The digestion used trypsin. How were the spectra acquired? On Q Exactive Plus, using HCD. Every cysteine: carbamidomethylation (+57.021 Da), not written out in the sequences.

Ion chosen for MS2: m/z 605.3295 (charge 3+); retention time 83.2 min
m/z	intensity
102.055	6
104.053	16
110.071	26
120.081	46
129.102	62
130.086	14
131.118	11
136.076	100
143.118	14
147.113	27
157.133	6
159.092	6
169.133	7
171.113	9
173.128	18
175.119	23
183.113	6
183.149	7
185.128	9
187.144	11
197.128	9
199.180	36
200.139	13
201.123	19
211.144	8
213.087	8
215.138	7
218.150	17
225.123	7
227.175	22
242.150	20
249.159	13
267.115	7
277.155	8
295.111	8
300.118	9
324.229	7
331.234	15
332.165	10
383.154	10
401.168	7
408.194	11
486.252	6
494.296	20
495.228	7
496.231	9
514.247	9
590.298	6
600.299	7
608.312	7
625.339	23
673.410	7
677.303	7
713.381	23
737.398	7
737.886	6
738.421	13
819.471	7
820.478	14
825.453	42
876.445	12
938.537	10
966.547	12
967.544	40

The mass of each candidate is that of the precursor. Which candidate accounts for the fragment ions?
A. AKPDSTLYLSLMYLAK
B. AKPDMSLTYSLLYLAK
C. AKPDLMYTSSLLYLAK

Candidate A, AKPDSTLYLSLMYLAK.

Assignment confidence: firm
Assigned peaks: y1 = 147.113, y2 = 218.150, y3 = 331.234, y4 = 494.296, y5 = 625.339, y6 = 738.421, y7 = 825.453, y8 = 938.537, b2 = 200.139, b6 = 600.299, b7 = 713.381, b8 = 876.445, y1-H2O = 129.102, y1-NH3 = 130.086, y2-NH3 = 201.123, y5-NH3 = 608.312, b2-NH3 = 183.113, internal-PDS = 300.118, internal-SLM = 332.165, internal-PDST = 401.168, internal-LMY = 408.194, internal-SLMY = 495.228, internal-PDSTL = 514.247, Imm-M = 104.053, Imm-Y = 136.076